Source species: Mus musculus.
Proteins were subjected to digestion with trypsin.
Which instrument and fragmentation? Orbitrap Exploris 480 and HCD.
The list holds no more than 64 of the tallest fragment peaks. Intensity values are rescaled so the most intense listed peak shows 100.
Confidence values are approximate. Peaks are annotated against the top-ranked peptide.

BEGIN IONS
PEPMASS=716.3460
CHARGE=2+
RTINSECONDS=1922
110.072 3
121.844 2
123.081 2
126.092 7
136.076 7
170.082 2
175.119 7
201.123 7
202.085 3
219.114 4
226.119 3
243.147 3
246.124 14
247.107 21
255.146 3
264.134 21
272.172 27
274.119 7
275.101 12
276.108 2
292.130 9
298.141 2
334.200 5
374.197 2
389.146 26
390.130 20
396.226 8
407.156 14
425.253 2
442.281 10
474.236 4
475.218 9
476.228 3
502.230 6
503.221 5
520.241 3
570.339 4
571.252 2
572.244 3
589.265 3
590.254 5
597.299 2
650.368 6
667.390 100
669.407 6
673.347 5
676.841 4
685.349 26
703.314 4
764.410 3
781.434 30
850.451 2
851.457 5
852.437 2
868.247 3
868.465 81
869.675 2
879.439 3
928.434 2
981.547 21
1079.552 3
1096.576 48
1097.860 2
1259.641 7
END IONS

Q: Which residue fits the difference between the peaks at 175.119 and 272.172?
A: The interval measures 97.053 and matches proline (P), residue mass 97.053.

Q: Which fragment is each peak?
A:
| m/z | ion |
|---|---|
| 175.119 | y1 +R |
| 272.172 | y2 +P |
| 292.130 | b2 +QY |
| 407.156 | b3 +D |
| 520.241 | b4 +I |
| 255.146 | y2-NH3 |
| 597.299 | y4-NH3 |
| 274.119 | b2-H2O |
| 275.101 | b2-NH3 |
| 389.146 | b3-H2O |
| 390.130 | b3-NH3 |
| 502.230 | b4-H2O |
| 589.265 | b5-H2O |
| 264.134 | a2 |
| 136.076 | immonium Y |

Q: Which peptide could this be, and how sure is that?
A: QYDISNPQK(+86.00)PR
Match probability: 99%
Lower-ranked matches: nothing close